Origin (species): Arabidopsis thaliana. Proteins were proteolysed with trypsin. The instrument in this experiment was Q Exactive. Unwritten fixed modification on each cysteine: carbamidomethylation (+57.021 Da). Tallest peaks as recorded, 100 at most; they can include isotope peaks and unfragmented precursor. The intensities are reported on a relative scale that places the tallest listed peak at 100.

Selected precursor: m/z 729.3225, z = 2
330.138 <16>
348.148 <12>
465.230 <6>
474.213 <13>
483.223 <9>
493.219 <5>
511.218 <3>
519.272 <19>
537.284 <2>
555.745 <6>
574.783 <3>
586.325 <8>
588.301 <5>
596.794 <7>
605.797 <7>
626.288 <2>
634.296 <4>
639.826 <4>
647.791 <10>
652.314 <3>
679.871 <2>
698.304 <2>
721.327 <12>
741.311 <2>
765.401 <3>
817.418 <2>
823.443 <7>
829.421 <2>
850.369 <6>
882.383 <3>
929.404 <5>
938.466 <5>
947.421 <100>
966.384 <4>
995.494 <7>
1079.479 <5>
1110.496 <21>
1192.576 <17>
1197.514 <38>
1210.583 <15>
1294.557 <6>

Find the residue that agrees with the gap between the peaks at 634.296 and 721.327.
The peaks are 87.031 apart, matching serine (S) with residue mass 87.032.

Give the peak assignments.
y4: 519.272
y5: 634.296
y6: 721.327
y7: 850.369
y8: 947.421
y8^2: 474.213
y9: 1110.496
y9^2: 555.745
y10: 1197.514
y11: 1294.557
y11^2: 647.791
b4: 511.218
y8-H2O: 929.404
b3-H2O: 330.138
a4: 483.223

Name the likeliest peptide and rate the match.
YPSYPESN[+0.9840]GTWR
Probability correct: 99%

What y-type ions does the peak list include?
y4, y5, y6, y7, y8, y9, y10 and y11.

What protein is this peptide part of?
Beta-amylase 3, chloroplastic (BAM3, O23553), residues 262 to 273; it is shared, with other genes numbering 1.

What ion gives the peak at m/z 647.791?
m/z 647.791 = y11^2; the last 11 residues (PSYPESNGTWR), charge 2+.